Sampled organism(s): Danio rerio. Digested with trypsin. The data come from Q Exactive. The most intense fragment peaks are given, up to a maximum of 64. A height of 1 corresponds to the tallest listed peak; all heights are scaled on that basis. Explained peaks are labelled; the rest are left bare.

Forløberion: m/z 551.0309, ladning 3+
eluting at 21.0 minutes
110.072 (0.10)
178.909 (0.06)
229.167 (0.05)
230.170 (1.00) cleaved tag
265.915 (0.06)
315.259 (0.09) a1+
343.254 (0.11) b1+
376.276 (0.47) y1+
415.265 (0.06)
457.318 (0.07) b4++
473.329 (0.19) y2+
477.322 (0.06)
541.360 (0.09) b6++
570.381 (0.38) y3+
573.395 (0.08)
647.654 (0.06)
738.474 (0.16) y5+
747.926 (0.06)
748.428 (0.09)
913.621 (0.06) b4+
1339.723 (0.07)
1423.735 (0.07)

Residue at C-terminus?
Lysine (K).

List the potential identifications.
{"[TMT6plex]-LVNK[TMT6plex]PAPPK[TMT6plex]": "99%"}

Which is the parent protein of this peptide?
Non-histone chromosomal protein HMG-like (hmgn1b, A0A0R4IBX9), residues 23 to 31.

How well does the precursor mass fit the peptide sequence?
The computed m/z is 551.0340; the error is therefore -5.6 ppm.

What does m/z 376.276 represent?
The peak at m/z 376.276 comes from y1+, that is, the last residue (K), charge 1+.

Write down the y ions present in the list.
y1, y2, y3 and y5.